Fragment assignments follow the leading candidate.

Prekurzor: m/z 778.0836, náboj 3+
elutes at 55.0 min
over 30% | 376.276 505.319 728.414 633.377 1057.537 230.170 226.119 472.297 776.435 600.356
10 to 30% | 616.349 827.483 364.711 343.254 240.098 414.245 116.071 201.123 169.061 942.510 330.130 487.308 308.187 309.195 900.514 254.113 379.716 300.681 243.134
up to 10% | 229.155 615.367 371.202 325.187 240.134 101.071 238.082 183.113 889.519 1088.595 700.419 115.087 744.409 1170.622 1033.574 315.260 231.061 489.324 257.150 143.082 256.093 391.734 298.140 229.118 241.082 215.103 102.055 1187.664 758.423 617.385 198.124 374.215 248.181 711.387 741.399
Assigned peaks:
mz,ion
101.071,Q immonium
102.055,E immonium
183.113,int(SL-H2O)
201.123,int(SL)
215.103,int(VD)
229.118,int(DL)
229.155,int(LE[+14.0157]-CO)
230.170,intact tag
231.061,int(DD)
243.134,int(LE)
257.150,int(LE[+14.0157])
308.187,y3-H2O^2
315.260,a1
330.130,int(VDD)
343.254,b1
376.276,y1
379.716,y4-H2O^2
472.297,b2
487.308,y2-H2O
505.319,y2
600.356,b3
615.367,y3-H2O
616.349,y3-NH3
633.377,y3
700.419,a4
711.387,b4-NH3
728.414,b4
758.423,y4-H2O
776.435,y4
827.483,b5
889.519,y5
942.510,b6
1033.574,y7
1057.537,b7
1170.622,b8
Proposed sequence: [+229.1629]-LEQQVDDLEGSLE[+14.0157]QEK[+229.1629] (probable, 90%)
Modifications: a TMT 6/10/11-plex tag on the N-terminus, methylation on E13 and a TMT 6/10/11-plex tag on K16 | Theoretical neutral mass: 2331.2211 Da | Mass error: +3.4 ppm | Intensity explained: 72% | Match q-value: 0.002 | Order not fixed by the main ion series: G10-S11

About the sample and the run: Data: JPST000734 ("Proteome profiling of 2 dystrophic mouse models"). Organism: Mus musculus. The sample: strain: C57BL/6 background; material: tibialis anterior muscle; health: mixed: healthy and Duchenne muscular dystrophy models; time: 80 weeks of age; multiplexed genotypes: wild type, mdx, mdx52 (3 mice each); fraction: IEF fraction 09. Proteins were proteolysed with trypsin. Instrument: Q Exactive; fragmentation: HCD.